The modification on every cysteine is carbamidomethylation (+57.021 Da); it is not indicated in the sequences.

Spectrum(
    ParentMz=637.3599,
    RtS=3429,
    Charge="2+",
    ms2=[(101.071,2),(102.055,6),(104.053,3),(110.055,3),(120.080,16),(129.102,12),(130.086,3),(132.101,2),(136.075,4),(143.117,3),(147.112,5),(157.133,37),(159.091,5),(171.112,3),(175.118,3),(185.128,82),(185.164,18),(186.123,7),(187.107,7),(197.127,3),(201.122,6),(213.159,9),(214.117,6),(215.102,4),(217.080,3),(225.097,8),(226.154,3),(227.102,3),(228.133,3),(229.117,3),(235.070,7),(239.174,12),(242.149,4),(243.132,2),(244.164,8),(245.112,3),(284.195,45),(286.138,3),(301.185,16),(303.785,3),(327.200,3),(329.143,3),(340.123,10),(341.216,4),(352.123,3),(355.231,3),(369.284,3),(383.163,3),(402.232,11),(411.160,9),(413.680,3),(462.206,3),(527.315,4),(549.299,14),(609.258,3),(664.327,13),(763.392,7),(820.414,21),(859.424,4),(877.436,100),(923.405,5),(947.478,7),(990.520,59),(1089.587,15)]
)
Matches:
  ALVLGGVDFTGPK, probability 0.99
Mods: none | Monoisotopic mass: 1272.7078 Da | Precursor mass error: -2.0 ppm | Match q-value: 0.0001 | Order taken from the database: A1-L2
Annotation: 147.11 y1; 244.16 y2; 301.19 y3; 402.23 y4; 549.30 y5; 664.33 y6; 763.39 y7; 820.41 y8; 877.44 y9; 990.52 y10; 1089.59 y11; 185.13 b2; 284.20 b3; 129.10 y1-H2O; 130.09 y1-NH3; 226.15 y2-H2O; 859.42 y9-H2O; 157.13 a2; 143.12 internal LG-CO; 171.11 internal LG; 185.16 internal LV-CO; 187.11 internal VD-CO; 213.16 internal LV; 214.12 internal GGV; 215.10 internal VD; 228.13 internal LGG; 327.20 internal VLGG; 329.14 internal GGVD; 120.08 immonium F

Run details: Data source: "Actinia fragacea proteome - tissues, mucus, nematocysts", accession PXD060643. The sample analysed here came from Actinia fragacea. Experimental condition: extract: SDT buffer protein extract, trypsin digest. The protease here was trypsin. Instrument: Q Exactive HF (fragmentation by HCD).